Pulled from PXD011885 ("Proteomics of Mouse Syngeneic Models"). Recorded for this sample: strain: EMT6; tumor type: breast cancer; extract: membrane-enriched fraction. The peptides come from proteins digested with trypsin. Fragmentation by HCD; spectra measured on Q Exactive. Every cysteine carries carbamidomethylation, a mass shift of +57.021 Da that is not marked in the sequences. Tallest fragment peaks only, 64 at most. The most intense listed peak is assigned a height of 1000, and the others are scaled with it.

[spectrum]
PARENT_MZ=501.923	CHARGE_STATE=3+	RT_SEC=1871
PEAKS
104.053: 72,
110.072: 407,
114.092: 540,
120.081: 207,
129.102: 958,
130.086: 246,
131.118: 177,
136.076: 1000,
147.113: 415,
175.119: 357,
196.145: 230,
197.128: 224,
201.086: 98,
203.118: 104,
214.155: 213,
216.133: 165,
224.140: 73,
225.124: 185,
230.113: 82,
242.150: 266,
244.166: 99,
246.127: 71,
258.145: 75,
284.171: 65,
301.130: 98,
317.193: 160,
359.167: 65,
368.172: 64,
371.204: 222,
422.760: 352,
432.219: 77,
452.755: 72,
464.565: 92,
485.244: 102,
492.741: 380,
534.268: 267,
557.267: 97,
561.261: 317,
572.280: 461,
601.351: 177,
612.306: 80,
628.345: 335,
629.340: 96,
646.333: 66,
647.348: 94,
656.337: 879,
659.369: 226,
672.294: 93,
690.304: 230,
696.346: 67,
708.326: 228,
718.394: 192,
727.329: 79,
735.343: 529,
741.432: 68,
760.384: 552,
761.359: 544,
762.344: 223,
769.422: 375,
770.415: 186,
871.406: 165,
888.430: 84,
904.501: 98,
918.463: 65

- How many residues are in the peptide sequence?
  The peptide has 13 residues.

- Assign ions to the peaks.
  y1 +K 147.11
y2 +H 284.17
y4 +SN 485.24
y5 +S 572.28
y6 +Y 735.34
y6++ 368.17
b3 +SDR 359.17
b5 +PT 557.27
b6 +V 656.34
b7 +I 769.42
y1-H2O 129.10
y1-NH3 130.09
a6 628.35
H immonium 110.07
Y immonium 136.08

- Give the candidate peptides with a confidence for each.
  {"SDRPTVIYSSNHK": 0.99}